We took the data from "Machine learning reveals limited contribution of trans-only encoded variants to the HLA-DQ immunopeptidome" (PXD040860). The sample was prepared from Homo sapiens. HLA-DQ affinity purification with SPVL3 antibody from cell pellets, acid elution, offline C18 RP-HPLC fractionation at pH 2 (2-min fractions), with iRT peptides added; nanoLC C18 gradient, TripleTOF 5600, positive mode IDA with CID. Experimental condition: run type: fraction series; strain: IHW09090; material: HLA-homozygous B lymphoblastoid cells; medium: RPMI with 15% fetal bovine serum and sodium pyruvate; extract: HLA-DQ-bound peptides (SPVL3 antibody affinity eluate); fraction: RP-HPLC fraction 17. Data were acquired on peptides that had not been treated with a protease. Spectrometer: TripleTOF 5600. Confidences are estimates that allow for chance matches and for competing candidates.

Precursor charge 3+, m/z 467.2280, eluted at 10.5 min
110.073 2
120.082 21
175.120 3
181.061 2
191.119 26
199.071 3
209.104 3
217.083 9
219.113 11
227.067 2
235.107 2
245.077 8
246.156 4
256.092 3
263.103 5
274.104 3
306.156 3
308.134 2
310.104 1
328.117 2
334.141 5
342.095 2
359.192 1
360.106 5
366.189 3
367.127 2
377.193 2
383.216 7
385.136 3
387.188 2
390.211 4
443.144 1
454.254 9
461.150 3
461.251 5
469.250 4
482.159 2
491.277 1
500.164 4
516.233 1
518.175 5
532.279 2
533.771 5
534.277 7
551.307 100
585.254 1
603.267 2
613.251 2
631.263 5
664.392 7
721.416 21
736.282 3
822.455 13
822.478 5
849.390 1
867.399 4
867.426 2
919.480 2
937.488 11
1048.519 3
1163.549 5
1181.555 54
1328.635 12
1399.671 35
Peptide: AFDEDTGLPAHAR (0.99)
PTMs: none
Molecular formula: C60H90N18O21
Calculated monoisotopic mass: 1398.6528 Da
Backbone bonds with an ion: 12 of 12
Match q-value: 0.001
Source protein: Desmoglein-2 (DSG2, Q14126)
Protein positions: 415-427
Species: Homo sapiens
Order taken from the database: none
Peak annotations: 110.073 H immonium | 120.082 F immonium | 175.120 y1 | 191.119 a2 | 199.071 internal DT-H2O | 209.104 internal AH | 217.083 internal DT | 219.113 b2 | 227.067 internal DE-H2O | 235.107 internal FD-CO | 245.077 internal DE | 246.156 y2 | 256.092 internal DTG-H2O | 263.103 internal FD | 274.104 internal DTG | 306.156 internal PAH | 334.141 b3 | 342.095 internal DED-H2O | 360.106 internal DED | 366.189 y3-NH3 | 377.193 internal PAHA | 383.216 y3 | 387.188 internal DTGL | 454.254 y4 | 461.150 internal DEDT | 469.250 y9²⁺ | 533.771 y10²⁺ | 534.277 y5-NH3 | 551.307 y5 | 664.392 y6 | 721.416 y7 | 736.282 b7 | 822.455 y8 | 919.480 y9-H2O | 937.488 y9 | 1048.519 y10-H2O | 1163.549 y11-H2O | 1181.555 y11 | 1328.635 y12 | 1399.671 precursor